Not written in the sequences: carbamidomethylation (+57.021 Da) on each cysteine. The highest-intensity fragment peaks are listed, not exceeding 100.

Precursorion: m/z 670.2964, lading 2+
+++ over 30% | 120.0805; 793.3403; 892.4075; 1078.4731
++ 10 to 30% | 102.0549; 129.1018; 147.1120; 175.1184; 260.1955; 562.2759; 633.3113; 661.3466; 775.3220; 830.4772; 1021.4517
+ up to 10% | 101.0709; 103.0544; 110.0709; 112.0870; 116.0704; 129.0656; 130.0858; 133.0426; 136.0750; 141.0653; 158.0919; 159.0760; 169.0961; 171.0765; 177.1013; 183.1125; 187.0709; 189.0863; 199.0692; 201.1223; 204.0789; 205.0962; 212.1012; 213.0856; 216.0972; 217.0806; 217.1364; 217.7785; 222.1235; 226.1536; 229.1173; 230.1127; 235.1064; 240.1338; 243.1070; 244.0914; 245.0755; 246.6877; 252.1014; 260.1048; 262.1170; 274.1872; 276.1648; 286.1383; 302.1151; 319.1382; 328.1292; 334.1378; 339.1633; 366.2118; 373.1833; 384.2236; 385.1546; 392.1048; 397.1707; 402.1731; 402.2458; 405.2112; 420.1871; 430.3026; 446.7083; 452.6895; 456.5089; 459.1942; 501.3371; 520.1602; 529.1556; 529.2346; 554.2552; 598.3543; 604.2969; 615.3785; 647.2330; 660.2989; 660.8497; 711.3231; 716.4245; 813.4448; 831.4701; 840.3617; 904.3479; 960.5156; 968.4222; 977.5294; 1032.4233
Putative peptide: GGFGEVCACQVR - 99%
Modifications: only the fixed ones
Formula: C54H86N18O18S2
Calculated mass: 1338.5809 Da
Cleavages seen: 9 of 11
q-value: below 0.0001
Species: Mytilus edulis
Precursor neutral mass: 1338.578 Da
Peak assignments: imm(F) at 120.0805; y6 at 793.3403; y7 at 892.4075; y9 at 1078.4731; y5 at 633.3113; y1 at 175.1184; y4 at 562.2759; y8 at 1021.4517; imm(E) at 102.0549; b3 at 262.1170; internal GE at 187.0709; imm(Q) at 101.0709; internal GF at 205.0962; internal FGE at 334.1378; y1-NH3 at 158.0919; imm(C(cam)) at 133.0426; internal GEV at 286.1383; y6++ at 397.1707; b4 at 319.1382; internal GE-CO at 159.0760; internal EV-CO at 201.1223; y2 at 274.1872; internal VC at 260.1048; internal CACQ at 520.1602; y3 at 402.2458; internal EV at 229.1173; imm(R-NH3) at 112.0870; internal GF-CO at 177.1013; y7++ at 446.7083; b6-H2O at 529.2346; internal CAC at 392.1048

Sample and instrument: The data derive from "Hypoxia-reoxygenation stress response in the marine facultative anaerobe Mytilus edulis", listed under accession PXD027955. Species sampled: Mytilus edulis. Peptides were produced with trypsin as the protease. MS/MS acquired on Q Exactive.